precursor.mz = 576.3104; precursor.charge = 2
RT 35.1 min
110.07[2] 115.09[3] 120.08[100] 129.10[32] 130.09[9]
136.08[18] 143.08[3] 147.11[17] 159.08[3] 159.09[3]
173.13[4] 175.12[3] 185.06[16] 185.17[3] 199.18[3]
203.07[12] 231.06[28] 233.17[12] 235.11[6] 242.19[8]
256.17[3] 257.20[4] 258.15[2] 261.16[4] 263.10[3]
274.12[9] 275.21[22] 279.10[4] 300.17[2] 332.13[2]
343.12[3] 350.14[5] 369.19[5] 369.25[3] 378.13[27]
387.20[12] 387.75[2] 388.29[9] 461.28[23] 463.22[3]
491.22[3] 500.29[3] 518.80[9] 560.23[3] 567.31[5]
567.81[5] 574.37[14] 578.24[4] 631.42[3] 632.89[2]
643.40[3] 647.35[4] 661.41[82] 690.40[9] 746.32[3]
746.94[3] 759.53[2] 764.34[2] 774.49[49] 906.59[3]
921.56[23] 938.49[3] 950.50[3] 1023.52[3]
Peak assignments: 120.08: immonium F, 129.10: y1-H2O, 130.09: y1-NH3, 147.11: y1, 159.09: immonium W, 203.07: a2, 231.06: b2, 233.17: internal-FL-CO, 235.11: internal-DF-CO, 242.19: internal-LK, 257.20: y2-H2O, 261.16: internal-FL, 263.10: internal-DF, 274.12: internal-SW, 275.21: y2, 350.14: a3, 369.19: internal-LSW-H2O, 378.13: b3, 387.20: internal-LSW, 387.75: y6^2, 388.29: y3, 461.28: y7^2, 463.22: a4, 491.22: b4, 500.29: internal-LSWL, 518.80: y8^2, 560.23: b5-H2O, 567.31: precursor-H2O^2, 567.81: precursor-H2O^2 M+1, 574.37: y4, 578.24: b5, 643.40: y5-H2O, 661.41: y5, 746.32: b6-H2O, 774.49: y6, 921.56: y7
Possible peptides:
1. DDFLSWLKK, 0.99
Modifications: none; Formula: C55H82N12O15; Calculated monoisotopic mass: 1150.6023 Da; Error: +3.5 ppm; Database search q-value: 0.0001; Observed mass: 1150.606 Da; Stretches of unproven order: none
Apparently also in the isolation window: AALLYDYLDGSTLFKGTVVKK, 4+, precursor 576.33. Ions: 143.08: b2, 256.17: b3, 369.25: b4, 631.42: y6, 906.59: y8

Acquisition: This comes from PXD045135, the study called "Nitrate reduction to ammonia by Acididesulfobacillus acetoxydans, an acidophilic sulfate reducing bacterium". The sample originates from Acididesulfobacillus acetoxydans. Conditions of this sample: strain: DSM 29876; material: cells; medium: anoxic basal medium with glycerol and yeast extract; time: mid-exponential phase; treatment: sulfate as electron acceptor (20 mM sulfate). Protease used: trypsin. The measurements used Orbitrap Exploris 480 as the mass spectrometer and HCD for fragmentation.